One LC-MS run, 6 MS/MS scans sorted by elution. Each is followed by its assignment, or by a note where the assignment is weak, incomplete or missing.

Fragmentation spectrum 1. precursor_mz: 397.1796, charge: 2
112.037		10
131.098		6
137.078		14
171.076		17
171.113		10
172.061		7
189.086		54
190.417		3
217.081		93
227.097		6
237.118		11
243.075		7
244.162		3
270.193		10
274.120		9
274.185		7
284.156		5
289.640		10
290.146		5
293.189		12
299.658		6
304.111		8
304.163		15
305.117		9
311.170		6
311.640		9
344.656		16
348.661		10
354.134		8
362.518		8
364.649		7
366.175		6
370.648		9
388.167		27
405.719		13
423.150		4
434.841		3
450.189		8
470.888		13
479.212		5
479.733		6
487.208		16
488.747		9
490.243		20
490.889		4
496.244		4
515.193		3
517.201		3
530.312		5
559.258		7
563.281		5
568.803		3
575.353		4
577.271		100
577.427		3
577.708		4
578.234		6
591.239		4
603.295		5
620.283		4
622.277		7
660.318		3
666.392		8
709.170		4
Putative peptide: SESSNNR
How sure: 30%
Also possible: something unlisted [70%]
Labelled peaks:
mz,ion
189.086,a2+
217.081,b2+
304.111,b3+
344.656,y6-H2O++
388.167,precursor-H2O++
490.243,y4+
559.258,y5-H2O+
577.271,y5+

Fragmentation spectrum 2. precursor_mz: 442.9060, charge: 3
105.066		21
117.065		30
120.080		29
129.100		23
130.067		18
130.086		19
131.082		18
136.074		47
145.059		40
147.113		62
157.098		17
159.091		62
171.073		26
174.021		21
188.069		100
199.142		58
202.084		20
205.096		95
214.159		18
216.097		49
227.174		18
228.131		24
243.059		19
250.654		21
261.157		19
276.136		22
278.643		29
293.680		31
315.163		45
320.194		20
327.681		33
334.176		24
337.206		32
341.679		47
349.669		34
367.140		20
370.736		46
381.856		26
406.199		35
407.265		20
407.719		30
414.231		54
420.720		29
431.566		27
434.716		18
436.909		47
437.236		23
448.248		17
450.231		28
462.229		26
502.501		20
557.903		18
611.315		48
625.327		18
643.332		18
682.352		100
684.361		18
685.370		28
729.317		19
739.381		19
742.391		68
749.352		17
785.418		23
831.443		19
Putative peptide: SQVVAGTNYFIK
How sure: 99%
Precursor mass error: -1.3 ppm | Species: Homo sapiens
Labelled peaks:
mz,ion
120.080,imm F
130.086,y1-NH3+
136.074,imm Y
147.113,y1+
216.097,b2+
228.131,int. VAG
315.163,b3+
334.176,y5-NH3++
407.265,y3+
414.231,b4+
436.909,precursor-H2O+++
437.236,precursor-NH3+++
625.327,b7-H2O+
643.332,b7+
684.361,y5+
739.381,b8-H2O+
785.418,y6+

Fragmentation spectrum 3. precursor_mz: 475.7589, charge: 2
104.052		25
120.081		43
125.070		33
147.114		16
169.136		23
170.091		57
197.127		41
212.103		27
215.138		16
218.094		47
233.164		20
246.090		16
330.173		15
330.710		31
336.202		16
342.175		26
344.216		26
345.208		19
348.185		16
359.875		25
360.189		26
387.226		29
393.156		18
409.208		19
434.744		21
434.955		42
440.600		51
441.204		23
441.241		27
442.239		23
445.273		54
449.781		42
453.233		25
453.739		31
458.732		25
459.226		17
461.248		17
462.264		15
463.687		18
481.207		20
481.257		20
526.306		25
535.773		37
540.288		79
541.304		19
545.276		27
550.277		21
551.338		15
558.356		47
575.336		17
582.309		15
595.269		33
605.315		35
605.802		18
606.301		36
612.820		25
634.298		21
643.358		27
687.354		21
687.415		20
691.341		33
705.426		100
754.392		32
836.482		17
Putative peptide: NMFLQAVK
How sure: 99%
Precursor mass error: -2.4 ppm | Species: Homo sapiens
Labelled peaks:
mz,ion
104.052,imm M
120.081,imm F
147.114,y1+
218.094,a2+
246.090,b2+
393.156,b3+
445.273,y4+
558.356,y5+
606.301,a5+
634.298,b5+
705.426,y6+

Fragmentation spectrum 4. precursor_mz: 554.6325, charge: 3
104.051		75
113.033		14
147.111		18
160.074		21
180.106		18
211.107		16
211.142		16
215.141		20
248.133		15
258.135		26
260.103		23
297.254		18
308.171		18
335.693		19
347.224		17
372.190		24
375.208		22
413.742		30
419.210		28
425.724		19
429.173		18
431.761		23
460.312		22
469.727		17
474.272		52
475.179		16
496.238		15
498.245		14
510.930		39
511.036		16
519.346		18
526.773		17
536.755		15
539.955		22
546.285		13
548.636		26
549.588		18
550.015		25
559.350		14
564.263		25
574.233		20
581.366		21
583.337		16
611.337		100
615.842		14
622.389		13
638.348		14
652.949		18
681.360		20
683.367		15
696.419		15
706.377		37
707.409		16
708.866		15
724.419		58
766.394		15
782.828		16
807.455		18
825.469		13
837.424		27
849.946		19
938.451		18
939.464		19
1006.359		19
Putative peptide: IPEGTILTMDMLTVK
How sure: 99%
Precursor mass error: -1.4 ppm | Species: Homo sapiens
Labelled peaks:
mz,ion
104.051,imm M
147.111,y1+
211.142,b2+
347.224,y3+
419.210,y7++
460.312,y4+
469.727,y8++
498.245,b5+
548.636,precursor-H2O+++
583.337,a6+
611.337,b6+
706.377,y6+
724.419,b7+
766.394,y14-NH3++
807.455,b8-H2O+
825.469,b8+
837.424,y7+
938.451,y8+

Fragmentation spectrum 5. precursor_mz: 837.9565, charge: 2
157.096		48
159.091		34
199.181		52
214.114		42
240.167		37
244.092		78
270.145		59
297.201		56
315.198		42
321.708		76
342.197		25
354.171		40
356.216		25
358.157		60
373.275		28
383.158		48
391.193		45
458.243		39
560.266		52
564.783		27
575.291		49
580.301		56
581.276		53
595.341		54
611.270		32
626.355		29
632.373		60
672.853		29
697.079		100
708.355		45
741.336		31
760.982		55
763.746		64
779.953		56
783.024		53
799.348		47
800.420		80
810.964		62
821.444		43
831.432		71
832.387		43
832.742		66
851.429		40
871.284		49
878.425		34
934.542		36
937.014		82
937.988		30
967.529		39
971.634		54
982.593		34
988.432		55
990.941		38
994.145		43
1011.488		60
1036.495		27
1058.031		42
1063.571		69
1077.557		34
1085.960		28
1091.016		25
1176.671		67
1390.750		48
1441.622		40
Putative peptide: GVQDVLEILKEEFR
How sure: 90%
Precursor mass error: -0.2 ppm | Species: Homo sapiens
Labelled peaks:
mz,ion
157.096,b2+
383.158,b4-NH3+
708.355,y5+
800.420,y13-H2O++
821.444,y6+
934.542,y7+
967.529,b9+
1063.571,y8+
1176.671,y9+
1390.750,y11+

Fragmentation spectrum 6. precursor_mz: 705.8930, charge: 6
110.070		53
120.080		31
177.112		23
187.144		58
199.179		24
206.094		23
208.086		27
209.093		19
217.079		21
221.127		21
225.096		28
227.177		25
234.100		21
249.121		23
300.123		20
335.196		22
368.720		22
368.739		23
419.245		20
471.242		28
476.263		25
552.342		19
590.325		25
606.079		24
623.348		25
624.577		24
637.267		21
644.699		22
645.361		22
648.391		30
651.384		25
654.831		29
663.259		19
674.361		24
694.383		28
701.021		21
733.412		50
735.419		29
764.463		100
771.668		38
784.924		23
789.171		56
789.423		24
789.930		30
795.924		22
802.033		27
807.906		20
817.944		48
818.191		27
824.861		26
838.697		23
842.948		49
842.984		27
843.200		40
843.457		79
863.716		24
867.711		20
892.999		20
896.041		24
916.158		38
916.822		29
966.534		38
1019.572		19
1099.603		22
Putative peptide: LLSHSLLVTLASHLPSDFTPAVHASLDKFLANVSTVLTSK
How sure: 90%
Precursor mass error: +1.0 ppm | Species: Bos taurus
Labelled peaks:
mz,ion
110.070,imm H
120.080,imm F
199.179,a2+
227.177,b2+
335.196,y3+
476.263,int. PAVHA
644.699,b18+++
648.391,y6+
651.384,b6+
733.412,y21+++
735.419,y7+
764.463,b7+
892.999,b17++
966.534,b18++
1019.572,y10+
1099.603,y21++

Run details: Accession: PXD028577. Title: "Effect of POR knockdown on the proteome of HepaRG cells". Biological source: Homo sapiens. Proteomic effects of CRISPR/Cas9-mediated POR knockdown in the human hepatic cell line HepaRG were studied. Two independent POR knockdown lines were compared with a vector control line using label-free LC-MS/MS, with three biological replicates each. Experimental condition: strain: HepaRG; material: differentiated HepaRG cells; genotype: vector control. Digested with trypsin. MS used: 6550 iFunnel Q-TOF LC/MS.